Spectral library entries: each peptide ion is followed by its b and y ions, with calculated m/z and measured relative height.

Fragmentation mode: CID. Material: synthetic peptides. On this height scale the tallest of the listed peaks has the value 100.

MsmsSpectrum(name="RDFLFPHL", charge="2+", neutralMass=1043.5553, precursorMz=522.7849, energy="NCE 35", Mz=[269.161, 272.135, 340.182, 366.214, 387.221, 388.708, 419.204, 444.734, 457.238, 532.288, 626.366, 679.356, 773.434, 776.409, 888.461, 913.468], rel=[10, 3, 2, 35, 1, 5, 1, 1, 92, 10, 1, 100, 2, 13, 1, 2], ann=["y2", "b2", "b5(2+)", "y3", "y6(2+)", "b6(2+)", "b3", "y7(2+)", "b7(2+)", "b4", "y5", "b5", "y6", "b6", "y7", "b7"])

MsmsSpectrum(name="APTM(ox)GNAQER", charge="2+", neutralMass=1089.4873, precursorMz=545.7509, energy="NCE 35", Mz=[169.097, 175.119, 270.145, 304.162, 309.154, 411.182, 417.180, 432.220, 461.706, 474.202, 503.257, 510.232, 588.245, 617.300, 659.282, 674.322, 787.340, 821.357, 916.383, 922.405, 1019.457], rel=[3, 5, 4, 7, 1, 4, 8, 10, 40, 3, 13, 100, 4, 11, 2, 51, 3, 20, 6, 28, 1], ann=["b2", "y1", "b3", "y2", "y5(2+)", "y7(2+)", "b4", "y3", "y8(2+)", "b5", "y4", "y9(2+)", "b6", "y5", "b7", "y6", "b8", "y7", "b9", "y8", "y9"])

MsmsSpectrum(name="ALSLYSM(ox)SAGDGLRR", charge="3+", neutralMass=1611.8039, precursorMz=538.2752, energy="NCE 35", Mz=[175.119, 185.128, 251.166, 272.160, 308.680, 331.220, 337.191, 385.245, 416.225, 444.304, 489.743, 501.326, 533.259, 548.308, 614.791, 635.340, 671.333, 673.374, 714.849, 719.853, 744.411, 771.391, 782.375, 831.443, 940.444, 978.479, 997.466], rel=[1, 8, 2, 3, 1, 1, 1, 3, 1, 1, 1, 6, 8, 1, 48, 1, 12, 1, 100, 1, 1, 1, 1, 1, 1, 1, 1], ann=["y1", "b2", "y4(2+)", "b3", "y5(2+)", "y2", "y6(2+)", "b4", "y8(2+)", "y3", "y9(2+)", "y4", "y10(2+)", "b5", "y11(2+)", "b6", "y12(2+)", "y6", "y13(2+)", "b14(2+)", "y7", "y14(2+)", "b7", "y8", "b9", "y9", "b10"])

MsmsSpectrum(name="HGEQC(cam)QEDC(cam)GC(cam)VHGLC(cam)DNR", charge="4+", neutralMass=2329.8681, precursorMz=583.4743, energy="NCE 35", Mz=[175.119, 195.088, 226.598, 282.613, 289.162, 291.133, 306.613, 324.130, 324.156, 339.155, 367.666, 370.643, 377.499, 396.506, 404.189, 435.164, 436.196, 449.850, 452.189, 485.730, 488.192, 492.677, 531.206, 533.191, 552.198, 564.219, 572.693, 573.893, 589.893, 594.256, 601.203, 612.219, 627.236, 669.922, 674.271, 677.304, 681.578, 712.937, 719.593, 730.753, 731.785, 731.944, 734.325, 740.278, 796.306, 799.282, 827.793, 860.335, 869.321, 871.384, 964.351, 984.348, 1004.380, 1068.901, 1130.483, 1144.378, 1201.400], rel=[1, 2, 2, 1, 7, 1, 17, 2, 2, 1, 1, 14, 1, 1, 1, 38, 7, 7, 22, 3, 17, 13, 7, 3, 3, 6, 9, 11, 1, 34, 1, 16, 8, 1, 44, 1, 1, 1, 1, 1, 100, 100, 2, 13, 62, 1, 1, 10, 6, 1, 1, 2, 1, 1, 1, 1, 1], ann=["y1", "b2", "b4(2+)", "y4(2+)", "y2", "y7(3+)", "b5(2+)", "b3", "y8(3+)", "y5(2+)", "y6(2+)", "b6(2+)", "y9(3+)", "y10(3+)", "y3", "b7(2+)", "y7(2+)", "y11(3+)", "b4", "y8(2+)", "y12(3+)", "b8(2+)", "y13(3+)", "b13(3+)", "b14(3+)", "y4", "b9(2+)", "y14(3+)", "b15(3+)", "y10(2+)", "b10(2+)", "b5", "y15(3+)", "y16(3+)", "y11(2+)", "y5", "b17(3+)", "y17(3+)", "b18(3+)", "b12(2+)", "y12(2+)", "y18(3+)", "y6", "b6", "y13(2+)", "b13(2+)", "b14(2+)", "y14(2+)", "b7", "y7", "b16(2+)", "b8", "y16(2+)", "y17(2+)", "y9", "b9", "b10"])

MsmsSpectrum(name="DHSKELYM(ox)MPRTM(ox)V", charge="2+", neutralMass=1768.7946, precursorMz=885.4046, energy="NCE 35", Mz=[253.093, 265.122, 340.125, 366.169, 437.209, 449.203, 468.220, 522.270, 576.247, 587.277, 597.263, 619.323, 651.798, 702.824, 710.347, 715.846, 750.364, 753.347, 759.362, 826.865, 827.891, 873.410, 897.399, 1020.445, 1060.462, 1151.486, 1173.547, 1248.539, 1302.589, 1404.640, 1430.684, 1505.688, 1517.716], rel=[3, 1, 5, 1, 1, 1, 6, 2, 1, 2, 3, 26, 2, 4, 14, 6, 24, 8, 20, 35, 100, 7, 10, 7, 19, 18, 18, 1, 18, 1, 7, 1, 5], ann=["b2", "y2", "b3", "y3", "b7(2+)", "y7(2+)", "b4", "y4", "b9(2+)", "y9(2+)", "b5", "y5", "y10(2+)", "b11(2+)", "b6", "y11(2+)", "y6", "b12(2+)", "y12(2+)", "b13(2+)", "y13(2+)", "b7", "y7", "b8", "y8", "b9", "y9", "b10", "y10", "b11", "y11", "b12", "y12"])

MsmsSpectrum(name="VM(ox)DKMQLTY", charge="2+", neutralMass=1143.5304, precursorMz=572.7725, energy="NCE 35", Mz=[182.081, 245.620, 247.111, 283.129, 311.140, 362.138, 375.170, 392.207, 396.213, 431.712, 449.721, 482.236, 490.233, 524.271, 621.273, 655.312, 749.332, 783.407, 862.416, 898.434, 963.464, 1045.469], rel=[11, 1, 7, 37, 1, 4, 3, 2, 7, 12, 1, 100, 5, 8, 5, 3, 21, 3, 62, 24, 21, 2], ann=["y1", "b4(2+)", "b2", "y2", "b5(2+)", "b3", "b6(2+)", "y6(2+)", "y3", "b7(2+)", "y7(2+)", "b8(2+)", "b4", "y4", "b5", "y5", "b6", "y6", "b7", "y7", "b8", "y8"])

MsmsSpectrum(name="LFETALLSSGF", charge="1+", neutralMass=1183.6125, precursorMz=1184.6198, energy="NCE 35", Mz=[390.202, 397.172, 491.250, 510.256, 562.287, 623.340, 675.371, 694.377, 788.455, 795.425, 875.487, 924.467, 962.519, 1019.541, 1071.536], rel=[3, 4, 3, 11, 10, 19, 71, 7, 100, 10, 26, 7, 25, 98, 1], ann=["b3", "y4", "b4", "y5", "b5", "y6", "b6", "y7", "b7", "y8", "b8", "y9", "b9", "b10", "y10"])

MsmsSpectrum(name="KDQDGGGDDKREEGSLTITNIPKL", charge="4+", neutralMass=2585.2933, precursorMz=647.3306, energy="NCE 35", Mz=[244.111, 244.129, 260.197, 292.692, 301.132, 339.481, 343.216, 357.250, 372.188, 387.157, 391.515, 399.758, 434.529, 444.670, 450.282, 470.334, 487.215, 496.550, 506.824, 524.298, 525.561, 544.236, 550.340, 563.255, 566.996, 578.850, 584.377, 586.768, 596.938, 601.258, 605.339, 634.633, 651.289, 658.279, 662.688, 668.315, 685.424, 700.703, 706.330, 715.811, 739.045, 744.024, 744.321, 773.306, 776.375, 781.731, 787.838, 798.508, 819.073, 820.073, 844.380, 849.991, 888.333, 894.903, 899.556, 907.505, 951.445, 993.529, 1012.640, 1016.428, 1050.550, 1058.991, 1099.672, 1108.064, 1115.533, 1156.694, 1172.529, 1229.606, 1285.736], rel=[2, 2, 8, 1, 2, 3, 10, 55, 9, 5, 4, 10, 6, 6, 9, 18, 13, 5, 5, 7, 10, 9, 5, 21, 23, 11, 60, 15, 44, 10, 24, 43, 5, 3, 16, 27, 100, 52, 54, 9, 25, 86, 86, 21, 20, 9, 7, 42, 19, 62, 50, 27, 24, 74, 24, 22, 30, 9, 1, 3, 13, 20, 1, 1, 5, 1, 1, 1, 1], ann=["b4(2+)", "b2", "y2", "y5(2+)", "b6(2+)", "b10(3+)", "y6(2+)", "y3", "b3", "b8(2+)", "b11(3+)", "y7(2+)", "b12(3+)", "b9(2+)", "y8(2+)", "y4", "b4", "b14(3+)", "y9(2+)", "y14(3+)", "b15(3+)", "b5", "y10(2+)", "b16(3+)", "y15(3+)", "y11(2+)", "y5", "b11(2+)", "b17(3+)", "b6", "y16(3+)", "b18(3+)", "b12(2+)", "b7", "y18(3+)", "b19(3+)", "y6", "y20(3+)", "b20(3+)", "b13(2+)", "y21(3+)", "b21(3+)", "b14(2+)", "b8", "b22(3+)", "y22(3+)", "b15(2+)", "y7", "b23(3+)", "y23(3+)", "b16(2+)", "y15(2+)", "b9", "b17(2+)", "y8", "y16(2+)", "b18(2+)", "y18(2+)", "y9", "b10", "y20(2+)", "b20(2+)", "y10", "y21(2+)", "b21(2+)", "y11", "b11", "y23(2+)", "y12"])

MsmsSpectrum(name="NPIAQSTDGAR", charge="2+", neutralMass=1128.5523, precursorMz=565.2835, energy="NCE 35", Mz=[175.119, 212.103, 246.156, 260.130, 303.178, 325.187, 367.675, 396.224, 403.194, 418.204, 459.736, 508.262, 519.252, 524.283, 606.284, 611.315, 712.362, 734.343, 805.380, 827.389, 884.411, 918.464, 955.448, 1015.517], rel=[3, 8, 1, 1, 12, 38, 5, 24, 1, 8, 14, 48, 16, 14, 44, 6, 1, 57, 100, 8, 1, 13, 4, 1], ann=["y1", "b2", "y2", "y5(2+)", "y3", "b3", "y7(2+)", "b4", "y8(2+)", "y4", "y9(2+)", "y10(2+)", "y5", "b5", "y6", "b6", "b7", "y7", "y8", "b8", "b9", "y9", "b10", "y10"])

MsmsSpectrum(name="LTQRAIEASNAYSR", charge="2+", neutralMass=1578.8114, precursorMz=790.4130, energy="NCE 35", Mz=[262.151, 343.198, 425.214, 442.253, 449.207, 496.251, 499.299, 541.267, 542.791, 570.336, 578.309, 610.294, 619.318, 683.347, 683.420, 697.326, 703.357, 733.871, 768.363, 812.462, 883.500, 897.406, 970.532, 1010.490, 1081.527, 1084.575, 1155.612, 1237.628, 1318.675, 1405.707], rel=[1, 1, 2, 2, 1, 6, 10, 1, 3, 6, 6, 8, 3, 14, 14, 12, 1, 4, 100, 40, 7, 25, 6, 18, 30, 9, 10, 1, 6, 8], ann=["y2", "b3", "y3", "b8(2+)", "y8(2+)", "y4", "b4", "y10(2+)", "b10(2+)", "b5", "b11(2+)", "y5", "y11(2+)", "y12(2+)", "b6", "y6", "b13(2+)", "y13(2+)", "y7", "b7", "b8", "y8", "b9", "y9", "y10", "b10", "b11", "y11", "b12", "b13"])

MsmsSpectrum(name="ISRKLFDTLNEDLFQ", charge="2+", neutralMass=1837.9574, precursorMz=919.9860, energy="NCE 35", Mz=[294.145, 357.224, 407.229, 481.277, 485.319, 522.256, 594.840, 598.404, 651.298, 659.362, 716.875, 745.472, 765.341, 773.417, 819.928, 846.951, 860.499, 863.444, 878.425, 961.547, 979.473, 1074.631, 1094.500, 1188.674, 1241.568, 1317.716, 1354.652, 1432.743, 1482.747, 1545.827, 1638.849, 1692.896, 1725.881], rel=[2, 3, 2, 1, 5, 1, 3, 11, 4, 6, 56, 17, 5, 50, 3, 100, 53, 5, 4, 8, 8, 21, 1, 10, 2, 11, 1, 19, 2, 8, 1, 2, 1], ann=["y2", "b3", "y3", "b8(2+)", "b4", "y4", "b10(2+)", "b5", "y5", "b11(2+)", "b12(2+)", "b6", "y6", "b13(2+)", "y13(2+)", "b14(2+)", "b7", "y14(2+)", "y7", "b8", "y8", "b9", "y9", "b10", "y10", "b11", "y11", "b12", "y12", "b13", "y13", "b14", "y14"])